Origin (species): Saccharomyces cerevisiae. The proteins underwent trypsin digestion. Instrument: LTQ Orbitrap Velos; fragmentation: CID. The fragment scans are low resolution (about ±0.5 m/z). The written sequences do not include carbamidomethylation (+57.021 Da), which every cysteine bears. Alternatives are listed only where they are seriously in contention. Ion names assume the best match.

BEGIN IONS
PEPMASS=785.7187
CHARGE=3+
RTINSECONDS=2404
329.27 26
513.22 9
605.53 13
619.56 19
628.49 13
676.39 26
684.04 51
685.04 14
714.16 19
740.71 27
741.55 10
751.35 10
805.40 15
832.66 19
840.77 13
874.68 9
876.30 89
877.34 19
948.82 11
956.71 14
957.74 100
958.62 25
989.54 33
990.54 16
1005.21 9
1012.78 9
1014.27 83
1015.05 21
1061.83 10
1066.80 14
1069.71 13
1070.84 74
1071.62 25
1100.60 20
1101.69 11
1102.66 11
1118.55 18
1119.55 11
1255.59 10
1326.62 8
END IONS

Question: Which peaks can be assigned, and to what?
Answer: {"513.22": "y4", "676.39": "y5", "805.40": "y6", "989.54": "y8", "1118.55": "y9", "1255.59": "y10", "628.49": "y10 2+", "1326.62": "y11", "832.66": "y14 2+", "957.74": "y16 2+", "1014.27": "y17 2+", "1070.84": "y18 2+", "714.16": "y18 3+", "329.27": "b3", "1100.60": "b10", "684.04": "b12 2+", "740.71": "b13 2+", "840.77": "b15 2+", "1066.80": "b18 2+", "1005.21": "y17-H2O 2+", "619.56": "b11 2+ or y10-H2O 2+", "876.30": "y7 or y15 2+", "990.54": "y8 isotope", "1101.69": "b10 isotope", "1119.55": "y9 isotope"}

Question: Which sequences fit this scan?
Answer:
  SQLLYSHSLAHELAEYCEAK(+6)	99%

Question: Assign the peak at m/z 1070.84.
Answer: Ion y18 2+ is the peak at m/z 1070.84: the last 18 residues (LLYSHSLAHELAEYCEAK), charge 2+.

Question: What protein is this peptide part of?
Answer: Low specificity L-threonine aldolase (GLY1, P37303), residues 264 to 283.

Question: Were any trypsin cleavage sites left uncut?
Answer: Missed sites: 0.

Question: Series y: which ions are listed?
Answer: y4, y5, y6, y8, y9, y10, y11, y14, y16, y17 and y18.